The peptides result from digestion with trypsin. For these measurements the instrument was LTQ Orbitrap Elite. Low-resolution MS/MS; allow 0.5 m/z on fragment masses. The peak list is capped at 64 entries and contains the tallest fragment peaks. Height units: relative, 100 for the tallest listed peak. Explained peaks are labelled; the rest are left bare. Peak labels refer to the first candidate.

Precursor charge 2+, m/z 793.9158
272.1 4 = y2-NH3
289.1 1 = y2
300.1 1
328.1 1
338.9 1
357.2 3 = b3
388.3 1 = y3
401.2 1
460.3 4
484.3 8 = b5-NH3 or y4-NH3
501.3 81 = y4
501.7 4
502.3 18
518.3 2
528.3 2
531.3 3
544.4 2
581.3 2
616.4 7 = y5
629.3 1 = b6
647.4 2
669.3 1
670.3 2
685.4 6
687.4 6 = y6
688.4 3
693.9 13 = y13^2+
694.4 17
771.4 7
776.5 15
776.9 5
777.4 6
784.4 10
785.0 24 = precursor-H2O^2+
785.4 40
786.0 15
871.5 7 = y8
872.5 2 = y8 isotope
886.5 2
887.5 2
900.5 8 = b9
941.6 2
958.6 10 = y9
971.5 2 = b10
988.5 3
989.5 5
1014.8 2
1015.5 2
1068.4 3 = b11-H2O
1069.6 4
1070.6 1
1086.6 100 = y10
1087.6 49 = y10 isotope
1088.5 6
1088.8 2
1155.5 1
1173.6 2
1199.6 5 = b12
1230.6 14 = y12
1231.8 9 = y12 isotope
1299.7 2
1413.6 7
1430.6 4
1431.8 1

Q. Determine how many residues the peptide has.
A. The peptide is 15 residues long.

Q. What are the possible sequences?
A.
1. AERGSQSALADLVNR 99%

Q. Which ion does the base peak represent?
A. The signal at m/z 1086.6 is annotated y10: the last 10 residues (QSALADLVNR), charge 1+.

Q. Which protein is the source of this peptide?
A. Cell division coordinator CpoB (cpoB, A0A1E7YUB1), residues 52 to 66.